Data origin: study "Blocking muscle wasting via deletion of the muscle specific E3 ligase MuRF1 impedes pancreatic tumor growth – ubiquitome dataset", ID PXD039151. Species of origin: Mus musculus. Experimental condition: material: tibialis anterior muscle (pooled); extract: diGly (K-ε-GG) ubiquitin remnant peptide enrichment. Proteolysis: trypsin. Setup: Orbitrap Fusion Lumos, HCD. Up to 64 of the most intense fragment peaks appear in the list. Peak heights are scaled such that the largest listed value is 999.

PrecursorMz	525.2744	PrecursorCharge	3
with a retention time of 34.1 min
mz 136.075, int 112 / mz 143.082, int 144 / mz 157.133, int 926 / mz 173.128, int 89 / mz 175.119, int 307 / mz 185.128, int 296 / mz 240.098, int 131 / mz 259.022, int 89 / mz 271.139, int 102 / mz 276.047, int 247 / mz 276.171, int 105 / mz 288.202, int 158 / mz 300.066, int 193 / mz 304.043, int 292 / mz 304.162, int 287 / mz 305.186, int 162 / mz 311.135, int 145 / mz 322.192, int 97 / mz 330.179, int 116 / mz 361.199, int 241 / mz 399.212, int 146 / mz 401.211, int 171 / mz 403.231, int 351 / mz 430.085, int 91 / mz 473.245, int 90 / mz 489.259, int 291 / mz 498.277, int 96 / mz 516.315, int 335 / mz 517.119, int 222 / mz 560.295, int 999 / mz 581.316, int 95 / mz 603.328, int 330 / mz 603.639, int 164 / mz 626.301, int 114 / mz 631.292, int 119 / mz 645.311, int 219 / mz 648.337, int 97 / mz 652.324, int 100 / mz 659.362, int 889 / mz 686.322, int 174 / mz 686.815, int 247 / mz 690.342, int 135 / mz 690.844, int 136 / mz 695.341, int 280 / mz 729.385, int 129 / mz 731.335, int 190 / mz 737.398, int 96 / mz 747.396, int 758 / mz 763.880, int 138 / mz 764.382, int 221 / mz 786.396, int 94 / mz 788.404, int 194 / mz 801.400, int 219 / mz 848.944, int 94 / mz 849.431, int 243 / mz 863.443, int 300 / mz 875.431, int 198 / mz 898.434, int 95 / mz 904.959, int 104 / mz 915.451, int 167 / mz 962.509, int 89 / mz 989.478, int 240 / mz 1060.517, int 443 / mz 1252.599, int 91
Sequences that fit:
* ALSK(+114.04)ANSEVAQWR	very strong, 99%
Modifications: a diglycine remnant of ubiquitin on K4; Order not fixed by the main ion series: A1-L2, S3-K4
Interpreted peaks: 175.119 is y(1); 361.199 is y(2); 489.259 is y(3); 560.295 is y(4); 659.362 is y(5); 330.179 is y(5) 2+; 788.404 is y(6); 875.431 is y(7); 989.478 is y(8); 1060.517 is y(9); 695.341 is y(11) 2+; 185.128 is b(2); 786.396 is b(7); 915.451 is b(8); 898.434 is b(8)-NH3; 157.133 is a(2); 401.211 is SK(+114.04)A internal